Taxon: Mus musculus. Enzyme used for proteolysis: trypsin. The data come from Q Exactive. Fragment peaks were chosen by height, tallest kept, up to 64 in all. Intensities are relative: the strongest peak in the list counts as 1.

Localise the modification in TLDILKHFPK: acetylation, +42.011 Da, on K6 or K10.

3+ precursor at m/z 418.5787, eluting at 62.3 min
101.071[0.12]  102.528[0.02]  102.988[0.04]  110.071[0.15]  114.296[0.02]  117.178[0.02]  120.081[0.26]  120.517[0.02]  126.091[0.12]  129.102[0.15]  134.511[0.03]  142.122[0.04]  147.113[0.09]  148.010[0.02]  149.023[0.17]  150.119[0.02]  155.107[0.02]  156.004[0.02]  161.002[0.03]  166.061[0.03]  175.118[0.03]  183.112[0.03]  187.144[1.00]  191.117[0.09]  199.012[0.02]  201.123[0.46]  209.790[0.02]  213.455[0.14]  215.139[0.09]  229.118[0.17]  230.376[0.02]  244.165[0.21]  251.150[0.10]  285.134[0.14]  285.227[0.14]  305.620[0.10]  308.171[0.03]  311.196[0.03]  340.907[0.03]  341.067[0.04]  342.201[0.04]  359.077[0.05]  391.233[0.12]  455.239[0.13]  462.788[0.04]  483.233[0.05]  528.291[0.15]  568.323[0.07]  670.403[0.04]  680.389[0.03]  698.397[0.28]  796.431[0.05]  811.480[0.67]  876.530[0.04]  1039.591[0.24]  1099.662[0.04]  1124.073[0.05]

K6 bears the modification, and the peptide is TLDILK[Acetyl]HFPK. Placement on K6 fits y2 at 244.165, y3 at 391.233 and y4 at 528.291; placement on K10 does not.

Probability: 0.99
Fragment assignments: [(110.07, "H immonium"), (120.08, "F immonium"), (126.09, "K(ac)-NH3 immonium"), (129.10, "y1-H2O"), (147.11, "y1"), (187.14, "a2"), (201.12, "int LD-CO"), (215.14, "b2"), (229.12, "int LD"), (244.17, "y2"), (285.13, "int HF"), (308.17, "int K[Acetyl]H"), (342.20, "int LDI"), (391.23, "y3"), (455.24, "int K[Acetyl]HF"), (462.79, "y7 2+"), (528.29, "y4"), (568.32, "y9-NH3 2+"), (698.40, "y5"), (811.48, "y6"), (1039.59, "y8")]